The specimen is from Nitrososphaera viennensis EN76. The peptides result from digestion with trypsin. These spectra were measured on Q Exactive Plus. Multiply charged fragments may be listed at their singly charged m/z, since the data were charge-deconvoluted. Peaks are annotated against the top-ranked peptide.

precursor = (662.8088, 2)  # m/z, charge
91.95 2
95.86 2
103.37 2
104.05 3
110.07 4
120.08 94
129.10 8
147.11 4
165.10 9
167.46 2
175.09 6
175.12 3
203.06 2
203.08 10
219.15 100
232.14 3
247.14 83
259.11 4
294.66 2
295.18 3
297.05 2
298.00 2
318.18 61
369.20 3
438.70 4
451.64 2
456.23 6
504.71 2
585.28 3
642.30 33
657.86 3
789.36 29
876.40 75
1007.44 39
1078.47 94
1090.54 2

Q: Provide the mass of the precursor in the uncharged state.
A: 1323.603 Da, which is the difference m/z − 1.00728 multiplied by 2.

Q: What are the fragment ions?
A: 175.12: y1 +R, 232.14: y2 +G, 369.20: y3 +H, 456.23: y4 +S, 585.28: y5 +E, 642.30: y6 +G, 789.36: y7 +F, 876.40: y8 +S, 438.70: y8 2+, 1007.44: y9 +M, 1078.47: y10 +A, 247.14: b2 +FV, 318.18: b3 +A, 219.15: a2, 175.09: internal-AM-CO, 203.08: internal-AM, 104.05: Imm-M, 110.07: Imm-H, 120.08: Imm-F

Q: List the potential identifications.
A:
  FVAMSFGESHGR: almost certain

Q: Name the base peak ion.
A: At m/z 219.15: a2, corresponding to the first 2 residues (FV), charge 1+, minus CO.

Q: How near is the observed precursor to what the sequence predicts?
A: Expected m/z 662.8088; deviation 0.0 ppm.

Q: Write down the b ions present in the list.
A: b2 and b3.

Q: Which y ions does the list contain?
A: y1, y2, y3, y4, y5, y6, y7, y8, y9 and y10.